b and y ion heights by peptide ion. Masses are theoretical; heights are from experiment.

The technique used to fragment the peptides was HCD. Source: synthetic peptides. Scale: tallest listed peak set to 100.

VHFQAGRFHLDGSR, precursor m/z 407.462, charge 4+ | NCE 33
319.172(100) [y3];
434.199(68) [y4];
558.289(60) [y10++];
622.318(40) [y11++];
237.135(36) [b2];
695.852(25) [y12++];
547.283(21) [y5];
175.119(17) [y1];
522.770(14) [y9++];
509.924(11) [y13+++];
464.237(7) [y12+++];
384.203(6) [b3];
684.342(5) [y6];
342.675(4) [y6++];
262.151(4) [y2];
831.411(4) [y7];
540.778(4) [b9++];
274.145(3) [y5++];
398.714(3) [b7++];
472.248(3) [b8++];
415.215(3) [y11+++];
796.421(2) [b7];
512.262(2) [b4];
943.490(1) [b8];
436.891(1) [b11+++];
494.260(1) [y8++];
372.528(1) [y10+++]

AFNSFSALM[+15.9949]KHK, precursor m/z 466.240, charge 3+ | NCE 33
589.803(100) [y10++];
830.455(96) [y7];
284.172(71) [y2];
219.113(70) [b2];
532.781(68) [y9++];
147.113(55) [y1];
489.266(42) [y8++];
415.731(38) [y7++];
743.423(36) [y6];
559.302(34) [y4];
672.386(33) [y5];
977.524(26) [y8];
412.267(21) [y3];
663.337(20) [y11++];
557.273(14) [b10++];
372.215(10) [y6++];
336.697(9) [y5++];
1064.556(8) [y9];
280.155(6) [y4++];
333.156(6) [b3];
625.803(3) [b11++];
420.188(1) [b4]

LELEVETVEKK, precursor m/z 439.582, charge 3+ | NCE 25
537.806(100) [y9++];
243.134(60) [b2];
602.327(42) [y10++];
832.477(26) [y7];
604.366(20) [y5];
733.409(18) [y6];
481.264(14) [y8++];
275.208(12) [y2];
416.742(11) [y7++];
961.520(10) [y8];
584.329(8) [b5];
503.319(8) [y4];
485.261(7) [b4];
404.250(7) [y3];
302.687(6) [y5++];
147.113(4) [y1];
356.218(3) [b3];
367.208(2) [y6++];
713.372(2) [b6];
252.163(1) [y4++];
138.108(1) [y2++]

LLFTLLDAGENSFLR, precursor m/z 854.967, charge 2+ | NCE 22
1121.559(100) [y10];
1008.474(96) [y9];
822.410(75) [y7];
765.389(63) [y6];
893.448(55) [y8];
588.376(49) [b5];
227.175(39) [b2];
741.883(31) [y13++];
475.292(29) [b4];
1234.643(27) [y11];
175.119(25) [y1]

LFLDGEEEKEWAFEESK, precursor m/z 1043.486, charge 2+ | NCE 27
261.160(100) [b2];
913.410(97) [y15++];
799.354(88) [y13++];
234.145(85) [y2];
492.230(54) [y4];
639.298(53) [y5];
710.336(53) [y6];
896.415(51) [y7];
363.187(50) [y3];
1025.457(47) [y8];
856.868(42) [y14++];
986.944(31) [y16++];
1153.552(30) [y9];
1190.558(29) [b10];
489.271(28) [b4];
1282.595(24) [y10];
1411.638(23) [y11];
933.420(20) [b8];
804.377(18) [b7];
675.335(17) [b6];
1376.637(16) [b11];
147.113(15) [y1];
1447.674(14) [b12];
374.244(13) [b3];
1597.702(11) [y13];
1061.515(10) [b9];
1594.742(9) [b13];
1712.729(8) [y14];
1723.785(8) [b14];
1540.680(4) [y12];
546.292(3) [b5];
770.844(3) [y12++];
724.341(2) [b12++];
926.917(2) [b15++]

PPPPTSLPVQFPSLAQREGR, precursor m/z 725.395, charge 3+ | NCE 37
742.902(100) [y13++];
942.010(88) [y17++];
990.537(56) [y18++];
175.119(35) [y1];
893.484(30) [y16++];
842.960(28) [y15++];
195.113(24) [b2];
232.140(20) [y2];
507.278(19) [y9++];
799.444(16) [y14++];
1013.549(13) [y9];
1014.562(11) [b10];
1484.797(10) [y13];
645.343(8) [y5];
644.841(8) [y11++];
580.812(8) [y10++];
181.095(6) [y3++];
292.166(5) [b3]

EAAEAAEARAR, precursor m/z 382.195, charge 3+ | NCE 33
372.709(100) [y7++];
437.230(59) [y8++];
472.749(53) [y9++];
337.191(29) [y6++];
201.087(28) [b2];
237.151(26) [y4++];
175.119(11) [y1];
508.268(10) [y10++];
272.124(9) [b3];
301.672(6) [y5++];
246.156(5) [y2];
673.374(4) [y6];
602.337(3) [y5];
744.411(3) [y7];
402.257(1) [y3];
201.632(1) [y3++];
401.167(1) [b4]

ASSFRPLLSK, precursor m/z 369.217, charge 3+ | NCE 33
147.113(100) [y1];
234.145(96) [y2];
474.287(26) [y8++];
159.076(22) [b2];
517.803(20) [y9++];
347.229(16) [y3];
557.366(16) [y5];
430.771(11) [y7++];
713.467(9) [y6];
357.237(4) [y6++];
460.313(4) [y4];
947.567(3) [y8]

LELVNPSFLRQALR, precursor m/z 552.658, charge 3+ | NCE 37
707.420(100) [y12++];
601.344(54) [y10++];
650.878(51) [y11++];
243.134(47) [b2];
544.322(40) [y9++];
771.941(31) [y13++];
175.119(16) [y1];
356.218(7) [b3];
487.299(4) [y4];
1087.637(2) [y9];
495.796(2) [y8++];
452.280(2) [y7++];
359.240(1) [y3];
288.203(1) [y2];
378.746(1) [y6++];
1368.763(1) [b12];
990.584(1) [y8];
903.552(1) [y7];
756.484(1) [y6]

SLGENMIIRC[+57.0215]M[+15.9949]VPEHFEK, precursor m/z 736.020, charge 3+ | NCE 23
1003.468(100) [y16++];
910.436(23) [y14++];
731.352(22) [y11++];
787.895(17) [y12++];
786.378(16) [y6];
201.123(15) [b2];
853.415(14) [y13++];
674.810(13) [y10++];
974.958(7) [y15++];
710.841(5) [b12++];
147.113(4) [y1];
258.145(4) [b3];
387.187(4) [b4];
661.307(4) [b11++];
393.693(3) [y6++];
1030.474(3) [b17++];
560.283(2) [y4];
501.230(2) [b5];
965.952(2) [b16++];
632.271(2) [b6];
745.355(2) [b7];
689.325(2) [y5];
858.439(1) [b8]

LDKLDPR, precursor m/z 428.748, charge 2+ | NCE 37
272.172(100) [y2];
175.119(17) [y1];
357.213(5) [b3];
470.297(2) [b4];
585.324(2) [b5];
229.118(2) [b2];
743.405(1) [y6];
628.378(1) [y5];
387.199(1) [y3];
314.692(1) [y5++];
372.206(1) [y6++]

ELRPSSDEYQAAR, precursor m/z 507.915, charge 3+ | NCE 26
445.252(100) [y4];
317.193(72) [y3];
914.421(65) [b8];
608.315(57) [y5];
304.661(25) [y5++];
785.379(23) [b7];
246.156(18) [y2];
175.119(16) [y1];
640.305(13) [y11++];
737.358(12) [y6];
457.714(11) [b8++];
1077.485(10) [b9];
539.246(8) [b9++];
399.235(8) [b3];
696.847(5) [y12++];
223.130(4) [y4++];
670.352(4) [b6];
393.193(4) [b7++]